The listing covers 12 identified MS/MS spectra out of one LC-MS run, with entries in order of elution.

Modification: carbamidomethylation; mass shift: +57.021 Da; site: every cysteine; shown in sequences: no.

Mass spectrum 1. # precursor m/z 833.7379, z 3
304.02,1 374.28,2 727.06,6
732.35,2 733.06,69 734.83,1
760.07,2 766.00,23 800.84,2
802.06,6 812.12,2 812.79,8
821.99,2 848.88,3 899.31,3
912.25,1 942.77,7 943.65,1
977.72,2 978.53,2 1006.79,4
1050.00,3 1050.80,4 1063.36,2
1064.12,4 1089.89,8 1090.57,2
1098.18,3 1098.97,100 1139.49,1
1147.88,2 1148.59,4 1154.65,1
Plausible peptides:
* GM(ox)VPSGASTGEHEAIELRDGDKAR (90%)
Modifications: oxidation on M2
Formula: C101H167N33O39S
Explained intensity: 76%
Taxon: Trichococcus patagoniensis
Ion assignments: y_21+++ 733.06, y_22+++ 766.00, y_15++ 848.88, y_16++ 899.31, y_17++ 942.77, y_19++ 1006.79, y_20++ 1050.00, b_21++ 1063.36, y_21++ 1098.97

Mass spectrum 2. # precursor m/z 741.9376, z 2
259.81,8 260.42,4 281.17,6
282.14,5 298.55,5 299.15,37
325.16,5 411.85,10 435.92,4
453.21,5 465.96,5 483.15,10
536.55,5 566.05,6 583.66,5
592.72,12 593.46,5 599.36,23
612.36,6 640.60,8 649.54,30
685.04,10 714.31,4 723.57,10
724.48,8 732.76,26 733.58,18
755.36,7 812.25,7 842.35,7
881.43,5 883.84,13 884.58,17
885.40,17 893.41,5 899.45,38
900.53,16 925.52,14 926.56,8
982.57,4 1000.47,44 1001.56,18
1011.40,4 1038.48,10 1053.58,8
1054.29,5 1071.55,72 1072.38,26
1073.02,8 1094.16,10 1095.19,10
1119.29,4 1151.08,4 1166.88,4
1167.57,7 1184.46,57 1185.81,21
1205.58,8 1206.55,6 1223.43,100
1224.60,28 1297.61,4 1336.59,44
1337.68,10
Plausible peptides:
* NAIIATGSRPIEIK (99%)
Modifications: none
Formula: C65H115N19O20
Explained intensity: 72%
Taxon: Trichococcus patagoniensis
Ion assignments: b_3-H2O 281.17, b_3 299.15, b_5 483.15, b_6-H2O 566.05, y_11++ 592.72, y_5 599.36, y_12++ 649.54, y_13++ 685.04, parent-H2O++ 732.76, y_6 755.36, y_7 842.35, y_8-H2O 881.43, b_9 884.58, y_8 899.45, y_8 M+1 900.53, y_9-H2O 982.57, y_9 1000.47, y_9 M+1 1001.56, y_10-H2O 1053.58, y_10 1071.55, y_10 M+1 1072.38, y_11-NH3 1167.57, y_11 1184.46, b_12-H2O 1205.58, b_12 1223.43, b_12 M+1 1224.60, y_12 1297.61, b_13 1336.59, b_13 M+1 1337.68

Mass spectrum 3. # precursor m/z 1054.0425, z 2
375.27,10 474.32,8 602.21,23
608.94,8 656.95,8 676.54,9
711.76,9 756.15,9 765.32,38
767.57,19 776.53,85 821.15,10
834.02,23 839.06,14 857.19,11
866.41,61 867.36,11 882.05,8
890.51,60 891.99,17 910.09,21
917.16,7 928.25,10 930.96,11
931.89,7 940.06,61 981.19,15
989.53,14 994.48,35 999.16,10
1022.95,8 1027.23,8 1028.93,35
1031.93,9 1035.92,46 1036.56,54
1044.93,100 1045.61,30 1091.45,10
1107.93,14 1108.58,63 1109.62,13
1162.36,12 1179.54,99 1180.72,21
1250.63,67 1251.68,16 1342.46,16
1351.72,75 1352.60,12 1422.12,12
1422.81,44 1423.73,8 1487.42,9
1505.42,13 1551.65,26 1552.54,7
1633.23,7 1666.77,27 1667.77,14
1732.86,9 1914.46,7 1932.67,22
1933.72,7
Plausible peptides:
* EVVLDEATAANKTYGAVAER (99%)
Modifications: none
Formula: C90H147N25O33
Explained intensity: 70%
Taxon: Trichococcus patagoniensis
Ion assignments: y_3 375.27, y_4 474.32, y_6 602.21, y_13++ 676.54, y_14++ 711.76, y_7 765.32, y_15-H2O++ 767.57, y_15++ 776.53, y_16++ 834.02, y_8 866.41, y_8 M+1 867.36, y_17++ 890.51, y_18-H2O++ 930.96, y_18++ 940.06, y_19++ 989.53, y_9 994.48, parent-H2O++ 1044.93, y_10-NH3 1091.45, y_10 1108.58, y_10 M+1 1109.62, y_11 1179.54, y_11 M+1 1180.72, y_12 1250.63, y_12 M+1 1251.68, y_13 1351.72, y_13 M+1 1352.60, y_14 1422.81, y_14 M+1 1423.73, y_15 1551.65, y_15 M+1 1552.54, y_16 1666.77, y_16 M+1 1667.77, b_17 1732.86

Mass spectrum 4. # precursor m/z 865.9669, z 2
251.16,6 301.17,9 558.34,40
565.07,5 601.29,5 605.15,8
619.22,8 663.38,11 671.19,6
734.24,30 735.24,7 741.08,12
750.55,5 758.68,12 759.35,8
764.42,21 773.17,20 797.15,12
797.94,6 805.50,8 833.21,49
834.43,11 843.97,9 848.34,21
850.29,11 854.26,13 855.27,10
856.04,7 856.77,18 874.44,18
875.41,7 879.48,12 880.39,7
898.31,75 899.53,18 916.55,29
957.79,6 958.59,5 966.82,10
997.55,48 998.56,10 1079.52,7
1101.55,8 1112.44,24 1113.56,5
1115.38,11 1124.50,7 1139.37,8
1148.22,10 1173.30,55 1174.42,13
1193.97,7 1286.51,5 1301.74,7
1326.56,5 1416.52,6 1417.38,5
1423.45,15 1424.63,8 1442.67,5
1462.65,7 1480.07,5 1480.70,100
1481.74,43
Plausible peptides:
* HIGPTLDVPAGDIGVGGR (99%)
Modifications: none
Formula: C75H123N23O24
Explained intensity: 59%
Taxon: Trichococcus patagoniensis
Ion assignments: b_2 251.16, y_6 558.34, b_6-H2O 601.29, b_6 619.22, b_7 734.24, b_7 M+1 735.24, y_16++ 741.08, a_8 805.50, b_8 833.21, parent-H2O++ 856.77, y_10 898.31, y_11 997.55, y_11 M+1 998.56, y_12 1112.44, y_12 M+1 1113.56, b_12 1173.30, b_12 M+1 1174.42, b_13 1286.51, y_14 1326.56, y_15 1423.45, b_15 1442.67, y_16-H2O 1462.65, y_16 1480.70, y_16 M+1 1481.74

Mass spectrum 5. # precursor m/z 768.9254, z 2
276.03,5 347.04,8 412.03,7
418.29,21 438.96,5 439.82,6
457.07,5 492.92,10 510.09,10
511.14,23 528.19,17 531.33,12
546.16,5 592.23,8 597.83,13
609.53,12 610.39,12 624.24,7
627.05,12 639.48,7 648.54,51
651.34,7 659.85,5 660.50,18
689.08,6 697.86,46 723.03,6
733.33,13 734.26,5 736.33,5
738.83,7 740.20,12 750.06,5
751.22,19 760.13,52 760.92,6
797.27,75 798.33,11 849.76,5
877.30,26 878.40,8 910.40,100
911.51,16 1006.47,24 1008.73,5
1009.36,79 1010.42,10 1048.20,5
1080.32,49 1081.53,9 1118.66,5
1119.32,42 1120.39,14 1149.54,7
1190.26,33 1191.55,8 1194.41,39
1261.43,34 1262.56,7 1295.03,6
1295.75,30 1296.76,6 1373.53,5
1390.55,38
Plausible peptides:
* AAVTNAVLHEIAAEK (99%)
Modifications: none
Formula: C67H113N19O22
Explained intensity: 81%
Taxon: Trichococcus patagoniensis
Ion assignments: y_2 276.03, y_3 347.04, y_4 418.29, b_5 457.07, b_6-H2O 510.09, b_6-NH3 511.14, b_6 528.19, y_5 531.33, y_11++ 597.83, b_7 627.05, y_12++ 648.54, y_13++ 697.86, y_14++ 733.33, b_8 740.20, parent-H2O++ 760.13, y_7 797.27, y_7 M+1 798.33, b_9 877.30, b_9 M+1 878.40, y_8 910.40, y_8 M+1 911.51, b_10 1006.47, y_9 1009.36, y_9 M+1 1010.42, y_10 1080.32, b_11 1119.32, b_11 M+1 1120.39, b_12 1190.26, y_11 1194.41, b_13 1261.43, b_13 M+1 1262.56, y_12 1295.75, y_12 M+1 1296.76, b_14-NH3 1373.53, b_14 1390.55

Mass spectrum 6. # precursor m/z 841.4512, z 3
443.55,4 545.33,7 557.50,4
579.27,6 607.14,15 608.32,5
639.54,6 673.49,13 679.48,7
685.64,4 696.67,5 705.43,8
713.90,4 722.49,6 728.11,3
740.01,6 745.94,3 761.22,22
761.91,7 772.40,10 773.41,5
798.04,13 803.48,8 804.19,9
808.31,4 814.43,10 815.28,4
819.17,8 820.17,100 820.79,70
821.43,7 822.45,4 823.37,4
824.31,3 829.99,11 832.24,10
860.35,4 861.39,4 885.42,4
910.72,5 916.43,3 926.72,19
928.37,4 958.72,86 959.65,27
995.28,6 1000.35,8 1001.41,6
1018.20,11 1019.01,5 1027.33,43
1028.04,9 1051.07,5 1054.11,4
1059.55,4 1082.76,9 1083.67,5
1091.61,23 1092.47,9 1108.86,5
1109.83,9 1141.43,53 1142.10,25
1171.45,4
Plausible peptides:
* IQVEHPVTEM(ox)ATGIDIVKEQLR (99%)
Modifications: oxidation on M10
Formula: C109H184N30O36S
Explained intensity: 41%
Taxon: Trichococcus patagoniensis
Ion assignments: y_4 545.33, b_5 or y_16+++ 607.14, y_5 673.49, b_13++ 705.43, y_20+++ 761.22, b_14++ 761.91, y_6 772.40, y_6 M+1 773.41, b_7 803.48, y_7 885.42, y_17++ 958.72, y_8 1000.35, y_8 M+1 1001.41, y_18-H2O++ 1018.20, y_18++ 1027.33, b_19++ 1054.11, y_19++ 1091.61, y_20++ 1141.43

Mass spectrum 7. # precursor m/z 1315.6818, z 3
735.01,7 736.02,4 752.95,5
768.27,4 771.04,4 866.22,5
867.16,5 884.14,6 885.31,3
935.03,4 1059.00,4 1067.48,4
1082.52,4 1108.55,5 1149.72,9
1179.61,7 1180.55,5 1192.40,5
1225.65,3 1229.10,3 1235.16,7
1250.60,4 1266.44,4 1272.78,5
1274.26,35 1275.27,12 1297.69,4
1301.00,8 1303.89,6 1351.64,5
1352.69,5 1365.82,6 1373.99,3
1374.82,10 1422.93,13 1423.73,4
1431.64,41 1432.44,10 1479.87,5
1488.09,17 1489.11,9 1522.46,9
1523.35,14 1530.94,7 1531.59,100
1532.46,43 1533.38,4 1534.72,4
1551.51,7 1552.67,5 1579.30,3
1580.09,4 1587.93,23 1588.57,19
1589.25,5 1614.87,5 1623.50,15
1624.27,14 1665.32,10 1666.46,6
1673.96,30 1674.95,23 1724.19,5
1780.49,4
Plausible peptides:
* ELQEVTAISLNEAPTNKEVVLDEATAANKTYGAVAER (90%)
Modifications: none
Formula: C169H278N46O62
Explained intensity: 53%
Taxon: Trichococcus patagoniensis
Ion assignments: b_10-NH3 1067.48, y_10 1108.55, y_33+++ 1149.72, y_11 1179.61, y_23++ 1225.65, y_12 1250.60, y_24++ 1274.26, b_24++ 1297.69, y_25-H2O++ or y_25-NH3++ 1301.00, y_13 1351.64, y_13 M+1 1352.69, y_14 or y_27-NH3++ 1422.93, y_27++ 1431.64, y_28++ 1488.09, y_29-H2O++ 1522.46, y_29++ 1531.59, y_15-NH3 1534.72, y_30++ 1587.93, y_31++ 1623.50, y_32-NH3++ or y_32-H2O++ 1665.32, y_32++ 1673.96

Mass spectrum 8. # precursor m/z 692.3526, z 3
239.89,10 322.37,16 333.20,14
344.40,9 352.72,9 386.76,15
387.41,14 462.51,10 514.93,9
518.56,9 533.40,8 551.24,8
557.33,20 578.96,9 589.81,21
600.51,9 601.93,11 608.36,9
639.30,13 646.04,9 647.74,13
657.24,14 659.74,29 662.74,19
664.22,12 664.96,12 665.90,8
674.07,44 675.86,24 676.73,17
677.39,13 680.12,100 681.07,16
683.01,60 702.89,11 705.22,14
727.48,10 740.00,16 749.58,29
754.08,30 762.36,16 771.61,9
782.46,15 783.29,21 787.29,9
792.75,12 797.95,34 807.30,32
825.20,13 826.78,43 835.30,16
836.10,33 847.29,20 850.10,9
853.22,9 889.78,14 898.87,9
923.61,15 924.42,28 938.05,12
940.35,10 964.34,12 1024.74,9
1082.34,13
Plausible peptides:
* EQFPEATLIAGNVATAEGTR (90%)
Modifications: none
Formula: C89H143N25O32
Explained intensity: 9%
Taxon: Trichococcus patagoniensis
Ion assignments: y_3 333.20, y_5 533.40, y_7 705.22, b_16++ 807.30, y_17++ 836.10

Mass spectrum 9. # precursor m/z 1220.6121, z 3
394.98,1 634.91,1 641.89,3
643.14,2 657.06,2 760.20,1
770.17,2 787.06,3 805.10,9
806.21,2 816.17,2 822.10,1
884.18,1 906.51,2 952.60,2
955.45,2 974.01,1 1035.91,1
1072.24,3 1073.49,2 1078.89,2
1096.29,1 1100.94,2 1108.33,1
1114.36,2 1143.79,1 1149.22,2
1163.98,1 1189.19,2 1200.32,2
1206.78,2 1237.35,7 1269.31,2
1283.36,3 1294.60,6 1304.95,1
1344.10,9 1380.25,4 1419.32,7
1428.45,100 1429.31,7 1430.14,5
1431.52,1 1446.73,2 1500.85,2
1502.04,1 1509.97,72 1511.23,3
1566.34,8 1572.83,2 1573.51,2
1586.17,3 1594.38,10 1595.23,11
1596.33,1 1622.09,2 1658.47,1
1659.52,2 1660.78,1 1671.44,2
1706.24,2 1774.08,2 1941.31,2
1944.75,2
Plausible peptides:
* LTEQGIYPAVDPLASSSSALSPEIVGDEHYDVATK (90%)
Modifications: none
Formula: C161H251N39O58
Explained intensity: 68%
Taxon: Trichococcus patagoniensis
Ion assignments: b_6 641.89, b_7 805.10, b_7 M+1 806.21, y_7-NH3 816.17, b_10 1072.24, y_24++ 1237.35, y_25++ 1294.60, y_26++ 1344.10, y_28++ 1428.45, y_29++ 1509.97, y_30++ 1566.34, y_31++ 1595.23, b_31++ 1622.09, y_15 1659.52

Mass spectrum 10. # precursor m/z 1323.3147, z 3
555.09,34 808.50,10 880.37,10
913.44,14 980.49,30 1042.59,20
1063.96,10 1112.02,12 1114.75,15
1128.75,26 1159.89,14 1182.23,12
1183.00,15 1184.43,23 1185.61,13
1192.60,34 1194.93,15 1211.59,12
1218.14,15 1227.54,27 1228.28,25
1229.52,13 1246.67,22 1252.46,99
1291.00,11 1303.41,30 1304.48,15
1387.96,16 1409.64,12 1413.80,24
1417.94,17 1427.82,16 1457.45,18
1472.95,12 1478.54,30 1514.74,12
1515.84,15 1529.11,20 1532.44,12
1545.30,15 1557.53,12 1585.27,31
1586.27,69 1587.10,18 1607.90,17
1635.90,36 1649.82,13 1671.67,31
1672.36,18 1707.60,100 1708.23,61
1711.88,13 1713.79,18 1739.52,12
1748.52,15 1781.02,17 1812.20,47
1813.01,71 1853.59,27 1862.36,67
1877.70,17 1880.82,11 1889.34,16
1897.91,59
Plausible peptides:
* KAAEESEQQISEALAGADMIFVTCGM(ox)GGGTGTGAAPIVAR (85%)
* another sequence or form (15%)
Modifications: oxidation on M26
Formula: C165H271N47O60S3
Explained intensity: 37%
Taxon: Trichococcus patagoniensis
Ion assignments: y_5 555.09, b_19++ 980.49, b_22++ 1159.89, y_25-H2O++ 1183.00, y_14 1184.43, y_14 M+1 1185.61, y_26++ 1227.54, b_24++ 1291.00, y_30++ 1427.82, b_29++ 1478.54, b_30++ 1529.11, b_31++ or a_15 1557.53, b_32++ 1607.90, b_33++ 1635.90, y_18 1649.82, b_34++ 1671.67, b_35++ 1707.60, b_17 1713.79, y_19 1748.52, b_37++ 1812.20, b_38++ 1862.36

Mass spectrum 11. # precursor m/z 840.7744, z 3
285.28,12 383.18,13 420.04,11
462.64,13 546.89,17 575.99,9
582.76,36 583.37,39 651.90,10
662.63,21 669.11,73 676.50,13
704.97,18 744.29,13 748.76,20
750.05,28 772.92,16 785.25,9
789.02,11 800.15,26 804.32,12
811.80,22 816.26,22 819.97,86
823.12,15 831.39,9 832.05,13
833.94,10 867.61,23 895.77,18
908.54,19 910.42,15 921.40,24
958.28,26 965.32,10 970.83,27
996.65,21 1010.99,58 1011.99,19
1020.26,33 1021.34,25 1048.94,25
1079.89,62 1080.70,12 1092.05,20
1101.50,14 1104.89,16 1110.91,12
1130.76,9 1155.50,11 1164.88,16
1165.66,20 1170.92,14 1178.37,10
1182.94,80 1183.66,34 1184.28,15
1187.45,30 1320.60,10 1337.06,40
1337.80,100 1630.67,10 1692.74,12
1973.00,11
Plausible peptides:
* QGVQGISDLITAPGYVNLDFADVK (90%)
Modifications: none
Formula: C113H178N28O37
Explained intensity: 30%
Taxon: Trichococcus patagoniensis
Ion assignments: b_3 285.28, b_6 583.37, y_12++ or b_14++ 669.11, y_6-H2O 676.50, y_13++ 704.97, b_8 785.25, y_15++ 811.80, y_8 921.40, y_9 1020.26, y_9 M+1 1021.34, y_10-H2O or b_12-H2O 1165.66, y_10 or b_12 1183.66, b_23++ 1187.45, y_12 or b_14 1337.80

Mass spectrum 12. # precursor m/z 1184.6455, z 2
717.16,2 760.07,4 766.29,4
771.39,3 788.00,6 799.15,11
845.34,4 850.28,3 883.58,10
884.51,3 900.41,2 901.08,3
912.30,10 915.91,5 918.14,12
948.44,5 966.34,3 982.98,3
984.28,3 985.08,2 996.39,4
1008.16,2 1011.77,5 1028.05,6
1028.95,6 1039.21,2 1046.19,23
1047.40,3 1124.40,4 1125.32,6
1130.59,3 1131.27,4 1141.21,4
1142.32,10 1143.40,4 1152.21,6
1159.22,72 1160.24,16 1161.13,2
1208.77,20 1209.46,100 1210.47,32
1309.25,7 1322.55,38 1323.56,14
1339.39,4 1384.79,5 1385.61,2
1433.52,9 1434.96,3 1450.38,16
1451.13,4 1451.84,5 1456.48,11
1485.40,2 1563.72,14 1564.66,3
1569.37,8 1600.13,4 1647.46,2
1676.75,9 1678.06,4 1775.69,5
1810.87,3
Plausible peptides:
* YGNEEVLLQIPAELPEEIIAK (90%)
Modifications: none
Formula: C108H174N24O35
Explained intensity: 71%
Taxon: Trichococcus patagoniensis
Ion assignments: b_7-NH3 788.00, y_7 799.15, b_8-NH3 901.08, y_8 912.30, b_8 918.14, b_9 1046.19, b_10-H2O 1141.21, b_10-NH3 1142.32, b_10-NH3 M+1 1143.40, b_10 1159.22, b_10 M+1 1160.24, y_11 1209.46, y_11 M+1 1210.47, y_12 1322.55, y_12 M+1 1323.56, y_13-NH3 1433.52, y_13 1450.38, b_13 1456.48, y_14 1563.72, y_14 M+1 1564.66, b_14 1569.37, y_15 1676.75, y_16 1775.69

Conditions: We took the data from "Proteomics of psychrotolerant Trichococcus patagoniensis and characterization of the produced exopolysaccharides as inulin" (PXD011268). The specimen is from Trichococcus patagoniensis. The digesting enzyme was trypsin. The spectra come from LTQ Orbitrap, and fragmentation was by CID. The fragment scans are low resolution (about ±0.5 m/z).